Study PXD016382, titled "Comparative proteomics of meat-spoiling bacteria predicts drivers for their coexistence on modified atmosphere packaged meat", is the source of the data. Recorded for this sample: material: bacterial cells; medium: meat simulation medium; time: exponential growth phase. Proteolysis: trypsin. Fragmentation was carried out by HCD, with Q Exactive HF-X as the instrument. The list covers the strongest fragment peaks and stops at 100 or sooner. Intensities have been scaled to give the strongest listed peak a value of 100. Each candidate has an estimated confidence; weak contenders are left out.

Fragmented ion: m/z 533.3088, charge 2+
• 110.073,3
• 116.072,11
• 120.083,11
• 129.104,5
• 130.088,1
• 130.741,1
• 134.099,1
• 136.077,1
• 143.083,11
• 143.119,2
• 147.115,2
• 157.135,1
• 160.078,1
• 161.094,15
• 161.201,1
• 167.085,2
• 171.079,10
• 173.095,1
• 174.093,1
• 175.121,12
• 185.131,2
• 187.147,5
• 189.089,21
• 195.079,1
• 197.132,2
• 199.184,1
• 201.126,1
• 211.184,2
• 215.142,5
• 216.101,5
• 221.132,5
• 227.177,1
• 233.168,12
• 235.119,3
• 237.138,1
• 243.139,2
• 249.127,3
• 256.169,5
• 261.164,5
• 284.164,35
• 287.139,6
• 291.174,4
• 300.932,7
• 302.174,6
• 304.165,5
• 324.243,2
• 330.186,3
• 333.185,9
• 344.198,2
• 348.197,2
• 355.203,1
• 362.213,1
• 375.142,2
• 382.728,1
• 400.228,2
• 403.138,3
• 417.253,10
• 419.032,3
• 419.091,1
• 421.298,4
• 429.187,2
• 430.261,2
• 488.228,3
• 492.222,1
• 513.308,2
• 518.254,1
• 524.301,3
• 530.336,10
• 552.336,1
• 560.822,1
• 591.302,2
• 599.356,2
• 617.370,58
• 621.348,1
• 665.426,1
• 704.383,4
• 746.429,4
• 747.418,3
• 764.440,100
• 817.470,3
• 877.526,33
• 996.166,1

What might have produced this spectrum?
1) STIFSLLER (confidence 0.99)

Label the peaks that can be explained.
120.083 Imm-F; 161.094 a2; 171.079 b2-H2O; 175.121 y1; 187.147 int. TI-CO; 189.089 b2; 197.132 int. TI-H2O; 199.184 int. LL-CO; 201.126 int. SL; 215.142 int. TI; 227.177 int. LL; 233.168 int. IF-CO; 243.139 int. LE; 261.164 int. IF; 284.164 b3-H2O; 287.139 y2-NH3; 302.174 b3; 304.165 y2; 330.186 int. IFS-H2O; 344.198 int. TIF-H2O; 348.197 int. IFS; 362.213 int. TIF; 382.728 y6²⁺; 400.228 y3-NH3; 417.253 y3; 430.261 y7-H2O²⁺; 513.308 y4-NH3; 524.301 precursor-H2O²⁺; 530.336 y4; 599.356 y5-H2O; 617.370 y5; 746.429 y6-H2O; 747.418 y6-NH3; 764.440 y6; 877.526 y7

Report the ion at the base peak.
The peak at m/z 764.440 is the ion y6, which here means the last 6 residues (FSLLER), charge 1+.

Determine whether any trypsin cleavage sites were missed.
No missed sites.

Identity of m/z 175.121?
The ion observed at m/z 175.121 is y1. It represents the last residue (R), charge 1+.

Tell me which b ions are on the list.
b2 and b3.